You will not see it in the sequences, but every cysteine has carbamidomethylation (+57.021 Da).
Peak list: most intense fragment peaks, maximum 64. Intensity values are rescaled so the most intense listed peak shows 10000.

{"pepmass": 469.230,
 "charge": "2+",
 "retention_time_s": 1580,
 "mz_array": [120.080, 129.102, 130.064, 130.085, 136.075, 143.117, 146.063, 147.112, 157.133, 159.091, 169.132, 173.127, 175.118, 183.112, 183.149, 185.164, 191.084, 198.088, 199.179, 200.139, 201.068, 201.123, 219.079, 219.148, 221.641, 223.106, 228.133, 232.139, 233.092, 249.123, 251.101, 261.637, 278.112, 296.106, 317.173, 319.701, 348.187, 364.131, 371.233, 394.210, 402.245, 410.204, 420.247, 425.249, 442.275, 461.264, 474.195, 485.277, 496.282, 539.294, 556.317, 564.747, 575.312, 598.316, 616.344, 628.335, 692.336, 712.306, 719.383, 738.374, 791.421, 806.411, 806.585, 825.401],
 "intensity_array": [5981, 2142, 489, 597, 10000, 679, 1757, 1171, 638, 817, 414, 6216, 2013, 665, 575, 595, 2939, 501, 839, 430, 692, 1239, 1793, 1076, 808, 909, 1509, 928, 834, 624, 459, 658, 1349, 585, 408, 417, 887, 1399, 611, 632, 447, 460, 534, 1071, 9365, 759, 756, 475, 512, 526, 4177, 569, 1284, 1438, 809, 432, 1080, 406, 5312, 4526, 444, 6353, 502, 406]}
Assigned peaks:
- 136.075: Y immonium
- 175.118: y1
- 191.084: a2
- 201.068: b2-H2O
- 219.079: b2
- 221.641: y4(2+)
- 223.106: internal SY-CO
- 232.139: y2
- 233.092: internal SY-H2O
- 251.101: internal SY
- 278.112: internal YN
- 364.131: b3-H2O
- 425.249: y4-NH3
- 442.275: y4
- 539.294: y5-NH3
- 556.317: y5
- 719.383: y6
- 806.411: y7
Top candidate: MSYNPIGR (secure)
Modified residues: none; Chemical formula: C40H64N12O12S; Monoisotopic mass: 936.4487 Da; Bond coverage: 6 of 7; Protein: GATA-type domain-containing protein (lin-66, O62020); Organism: Caenorhabditis elegans

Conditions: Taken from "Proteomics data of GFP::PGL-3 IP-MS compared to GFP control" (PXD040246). The sample analysed here came from Caenorhabditis elegans. Digestion was done with trypsin. Acquisition: HCD on Orbitrap Exploris 480.